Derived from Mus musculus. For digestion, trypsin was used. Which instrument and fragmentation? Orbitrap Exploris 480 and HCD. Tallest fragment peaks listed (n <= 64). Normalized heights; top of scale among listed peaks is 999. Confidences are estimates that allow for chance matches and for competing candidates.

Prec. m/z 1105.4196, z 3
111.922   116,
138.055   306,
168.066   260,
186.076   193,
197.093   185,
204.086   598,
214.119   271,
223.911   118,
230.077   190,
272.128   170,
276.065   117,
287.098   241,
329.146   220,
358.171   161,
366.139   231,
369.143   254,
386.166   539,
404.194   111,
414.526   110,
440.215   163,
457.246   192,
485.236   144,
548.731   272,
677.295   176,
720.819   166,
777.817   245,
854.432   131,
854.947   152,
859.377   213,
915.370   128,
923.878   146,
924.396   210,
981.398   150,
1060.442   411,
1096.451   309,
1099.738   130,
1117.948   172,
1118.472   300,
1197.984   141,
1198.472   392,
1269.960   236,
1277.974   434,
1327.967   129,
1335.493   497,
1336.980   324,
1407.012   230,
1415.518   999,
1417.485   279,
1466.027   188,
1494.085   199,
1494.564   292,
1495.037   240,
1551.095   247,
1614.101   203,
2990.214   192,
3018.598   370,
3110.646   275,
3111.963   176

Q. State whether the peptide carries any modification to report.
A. Yes, list carbamidomethylation on C6, carbamidomethylation on C8, carbamidomethylation on C9, carbamidomethylation on C21 and carbamidomethylation on C25.

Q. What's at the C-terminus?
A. Residue: lysine (K).

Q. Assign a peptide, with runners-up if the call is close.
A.
#1 VNDGVC[+57.0215]DC[+57.0215]C[+57.0215]DGTDEYNSGTVC[+57.0215]ENTC[+57.0215]REK, probability 99%

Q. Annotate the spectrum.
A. b2-NH3 197.093, b2 214.119, int. ND 230.077, int. C[+57.0215]D 276.065, int. NDG 287.098, b3 329.146, a4 358.171, b4-NH3 369.143, b4 386.166, y6²⁺ 404.194, b5 485.236, y8²⁺ 548.731, y11²⁺ 677.295, y12²⁺ 720.819, y14²⁺ 859.377, y15-NH3²⁺ 915.370, y15²⁺ 923.878, y16²⁺ 981.398, y18²⁺ 1060.442, y8 1096.451, prec-NH3³⁺ 1099.738, y19²⁺ 1117.948, y20²⁺ 1197.984, y21²⁺ 1277.974, y22²⁺ 1335.493, y23-NH3²⁺ 1407.012, y23²⁺ 1415.518, y26²⁺ 1551.095

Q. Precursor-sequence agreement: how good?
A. The expected m/z is 1105.4180, making the error +1.4 ppm.

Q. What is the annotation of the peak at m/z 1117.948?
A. Ion: y19²⁺. m/z: 1117.948. Corresponds to the last 19 residues (DGTDEYNSGTVCENTCREK), charge 2+.

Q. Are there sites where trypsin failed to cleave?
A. Number missed: 1, directly after R26.

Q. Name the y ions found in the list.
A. y6, y8, y11, y12, y14, y15, y16, y18, y19, y20, y21, y22, y23 and y26.